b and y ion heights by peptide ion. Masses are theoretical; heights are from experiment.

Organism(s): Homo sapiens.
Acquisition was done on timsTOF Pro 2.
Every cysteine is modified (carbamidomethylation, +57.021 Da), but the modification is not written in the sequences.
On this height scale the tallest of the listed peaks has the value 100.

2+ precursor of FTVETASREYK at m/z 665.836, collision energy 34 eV
310.176 38 y2+
439.219 28 y3+
477.234 60 b4+
682.352 57 y5+
753.389 49 y6+
854.437 66 y7+
983.479 100 y8+
1021.495 11 b9+
1082.548 52 y9+
1184.558 27 b10+

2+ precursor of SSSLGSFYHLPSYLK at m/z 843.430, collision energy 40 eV
375.187 6 b4+
607.345 53 y5+
720.429 17 y6+
857.488 100 y7+
966.432 29 b9+
1020.551 15 y8+
1079.516 36 b10+
1167.620 13 y9+
1426.664 54 b13+

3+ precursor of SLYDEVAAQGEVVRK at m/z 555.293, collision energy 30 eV
201.123 37 b2+
303.214 27 y2+
402.282 33 y3+
443.759 49 y8++
479.214 16 b4+
479.277 53 y9++
501.351 32 y4+
528.812 33 y10++
593.333 11 y11++
608.256 22 b5+
630.393 16 y5+
650.846 69 y12++
687.415 30 y6+
707.325 25 b6+
732.378 100 y13++
778.362 7 b7+
815.473 61 y7+
886.510 56 y8+
957.548 44 y9+
1056.616 21 y10+
1300.686 23 y12+

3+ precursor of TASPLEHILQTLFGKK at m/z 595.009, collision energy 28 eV
260.124 32 b3+
479.298 58 y4+
524.332 39 y9++
545.798 49 b10++
592.382 39 y5+
592.861 67 y10++
596.322 38 b11++
657.382 87 y11++
693.429 40 y6+
713.924 63 y12++
736.362 25 b7+
762.451 62 y13++
805.967 100 y14++
821.488 31 y7+
841.485 60 y15++
934.572 40 y8+
962.531 33 b9+
1047.656 45 y9+

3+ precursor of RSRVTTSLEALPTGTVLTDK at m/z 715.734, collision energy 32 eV
363.187 62 y3+
476.271 63 y4+
515.786 72 b9++
551.304 65 b10++
607.846 96 b11++
701.405 100 b6+
834.457 32 y8+
835.465 89 b16++
873.480 50 y17++
931.509 7 y9+
942.531 55 b18++
1044.594 11 y10+
1101.601 40 b10+

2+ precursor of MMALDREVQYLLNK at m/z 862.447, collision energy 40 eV
261.156 65 y2+
263.088 32 b2+
374.240 100 y3+
487.324 70 y4+
562.236 75 b5+
778.446 41 y6+
847.380 71 b7+
1006.557 29 y8+
1162.658 34 y9+
1350.654 85 b11+
1463.739 46 b12+

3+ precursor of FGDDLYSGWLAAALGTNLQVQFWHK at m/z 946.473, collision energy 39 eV
320.124 49 b3+
435.151 59 b4+
548.235 59 b5+
617.319 100 y4+
650.844 7 y10++
679.354 89 y11++
711.298 56 b6+
735.896 46 y12++
745.378 38 y5+
771.415 61 y13++
798.330 21 b7+
806.933 88 y14++
842.452 39 y15++
844.446 61 y6+
855.352 30 b8+
898.994 96 y16++
972.505 92 y7+
1020.544 96 y18++
1064.060 65 y19++
1085.589 81 y8+
1145.592 53 y20++
1154.515 58 b10+
1199.632 78 y9+
1202.134 64 y21++
1259.647 72 y22++
1296.589 51 b12+
1317.161 90 y23++
1357.701 53 y11+
1480.711 40 b14+
1612.859 28 y14+

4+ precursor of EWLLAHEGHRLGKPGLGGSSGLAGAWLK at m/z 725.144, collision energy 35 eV
260.197 100 y2+
316.129 27 b2+
429.213 48 b3+
517.313 29 y4+
542.297 60 b4+
552.296 11 y12++
574.335 21 y5+
645.372 76 y6+
685.875 66 y15++
750.393 44 b6+
758.456 42 y7+
815.477 55 y8+
897.992 25 b16++
998.529 45 b19++
1042.045 50 b20++
1070.556 36 b21++
1074.587 36 y22++
1103.584 29 y12+

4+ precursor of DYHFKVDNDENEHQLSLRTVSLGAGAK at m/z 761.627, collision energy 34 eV
218.150 100 y2+
416.156 52 b3+
563.225 88 b4+
567.746 82 b9++
691.320 44 b5+
700.915 46 y14++
753.810 75 b12++
790.388 78 b6+
890.987 82 y17++
955.508 63 y18++
1013.022 50 y19++
1127.557 83 y21++

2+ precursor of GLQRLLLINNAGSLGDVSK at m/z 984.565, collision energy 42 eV
681.441 99 b6+
705.378 41 y7+
794.525 100 b7+
1021.652 69 b9+
1206.732 99 b11+
1635.918 85 b16+

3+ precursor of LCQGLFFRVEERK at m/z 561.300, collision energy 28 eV
274.122 24 b2+
402.181 11 b3+
408.738 15 y6++
432.257 13 y3+
459.202 12 b4+
482.272 15 y7++
555.806 18 y8++
561.299 54 y4+
561.300 35 b9++
572.286 3 b5+
612.348 19 y9++
640.859 70 y10++
704.888 100 y11++
768.393 11 b12++
784.904 53 y12++

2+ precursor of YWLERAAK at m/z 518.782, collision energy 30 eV
350.150 15 b2+
445.288 36 y4+
574.331 60 y5+
687.415 100 y6+
748.378 12 b5+
819.415 14 b6+
873.494 39 y7+
890.452 20 b7+

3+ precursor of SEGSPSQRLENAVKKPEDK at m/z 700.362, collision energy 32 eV
262.140 53 y2+
372.716 76 y6++
488.235 38 y4+
536.257 7 b10++
593.278 59 b11++
616.330 25 y5+
744.425 32 y6+
843.493 40 y7+
869.976 59 y15++
913.492 42 y16++
942.003 100 y17++
942.464 36 b9+
976.987 98 b18++
1006.524 33 y18++
1185.549 14 b11+